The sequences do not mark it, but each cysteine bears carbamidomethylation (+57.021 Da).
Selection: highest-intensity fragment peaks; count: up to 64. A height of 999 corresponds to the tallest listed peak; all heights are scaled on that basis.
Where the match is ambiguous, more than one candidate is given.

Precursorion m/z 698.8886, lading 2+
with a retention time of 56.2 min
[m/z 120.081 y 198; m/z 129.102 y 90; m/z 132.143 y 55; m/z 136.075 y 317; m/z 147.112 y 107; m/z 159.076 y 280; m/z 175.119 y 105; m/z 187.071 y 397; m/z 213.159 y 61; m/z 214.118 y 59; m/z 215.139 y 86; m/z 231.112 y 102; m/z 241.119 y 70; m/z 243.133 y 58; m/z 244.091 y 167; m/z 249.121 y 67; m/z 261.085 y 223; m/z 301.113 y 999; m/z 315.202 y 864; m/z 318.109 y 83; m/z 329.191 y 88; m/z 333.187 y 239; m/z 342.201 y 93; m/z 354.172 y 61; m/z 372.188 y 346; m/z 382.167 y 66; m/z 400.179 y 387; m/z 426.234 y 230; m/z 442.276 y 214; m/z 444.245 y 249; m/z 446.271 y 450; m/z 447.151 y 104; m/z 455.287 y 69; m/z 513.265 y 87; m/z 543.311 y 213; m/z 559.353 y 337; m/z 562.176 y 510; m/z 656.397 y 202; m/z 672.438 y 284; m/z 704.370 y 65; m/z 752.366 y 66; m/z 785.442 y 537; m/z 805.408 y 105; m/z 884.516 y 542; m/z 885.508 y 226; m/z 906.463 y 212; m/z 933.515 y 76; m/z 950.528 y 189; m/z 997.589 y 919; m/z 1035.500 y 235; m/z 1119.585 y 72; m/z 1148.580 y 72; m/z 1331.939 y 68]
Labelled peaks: y1 = 147.112, y3 = 315.202, y4 = 444.245, y5 = 543.311, y6 = 656.397, y7 = 785.442, y8 = 884.516, y9 = 997.589, b2 = 187.071, b3 = 244.091, b4 = 301.113, b5 = 400.179, b6 = 513.265, y1-H2O = 129.102, y4-H2O = 426.234, b5-H2O = 382.167, a2 = 159.076, a5 = 372.188, int. VL = 213.159, int. GGV = 214.118, int. EL-CO = 215.139, int. EL = 243.133, int. LVE = 342.201, int. LVEL = 455.287
Proposed sequence: DAGGVLVELVEPAK
Certainty: 0.99
Modified residues: none
Formula: C62H105N15O21
Monoisotopic mass: 1395.7609 Da
Mass error: +1.2 ppm
Explained intensity: 59%
Cleavages seen: 11 of 13
Order not shown by the fragments: D1-A2, P12-A13

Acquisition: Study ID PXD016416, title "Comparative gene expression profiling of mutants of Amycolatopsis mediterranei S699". Species sampled: Amycolatopsis mediterranei S699. Experimental condition: material: cells. Digestion: trypsin. Mass spectrometer used: Q Exactive.